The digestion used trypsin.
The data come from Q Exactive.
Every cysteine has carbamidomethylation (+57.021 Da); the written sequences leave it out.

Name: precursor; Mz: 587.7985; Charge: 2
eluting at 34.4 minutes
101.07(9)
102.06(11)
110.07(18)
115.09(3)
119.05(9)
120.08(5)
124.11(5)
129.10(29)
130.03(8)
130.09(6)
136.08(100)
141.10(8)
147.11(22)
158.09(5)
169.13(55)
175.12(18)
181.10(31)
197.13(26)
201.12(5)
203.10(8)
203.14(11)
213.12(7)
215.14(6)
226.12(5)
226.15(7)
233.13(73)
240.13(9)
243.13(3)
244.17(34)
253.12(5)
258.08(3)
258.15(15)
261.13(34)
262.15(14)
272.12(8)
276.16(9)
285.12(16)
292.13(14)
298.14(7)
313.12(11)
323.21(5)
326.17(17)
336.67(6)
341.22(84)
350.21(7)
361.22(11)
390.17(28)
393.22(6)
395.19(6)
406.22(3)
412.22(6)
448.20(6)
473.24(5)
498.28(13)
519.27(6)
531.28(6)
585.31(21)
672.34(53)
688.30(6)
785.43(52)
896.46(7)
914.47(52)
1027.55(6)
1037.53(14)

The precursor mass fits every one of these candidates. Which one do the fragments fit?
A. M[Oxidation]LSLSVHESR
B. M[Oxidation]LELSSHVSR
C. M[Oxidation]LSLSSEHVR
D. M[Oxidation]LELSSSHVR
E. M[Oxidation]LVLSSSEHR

Choose B, M[Oxidation]LELSSHVSR.

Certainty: 0.99
Annotated peaks: {"Imm-E": 102.06, "Imm-H": 110.07, "y1-NH3": 158.09, "y1": 175.12, "b2-CH4SO": 197.13, "a2": 233.13, "b2": 261.13, "y2": 262.15, "b3-CH4SO": 326.17, "y6++": 336.67, "y3": 361.22, "b3": 390.17, "y7++": 393.22, "y4": 498.28, "y5": 585.31, "y6": 672.34, "y7": 785.43, "y8-H2O": 896.46, "y8": 914.47, "y9": 1027.55}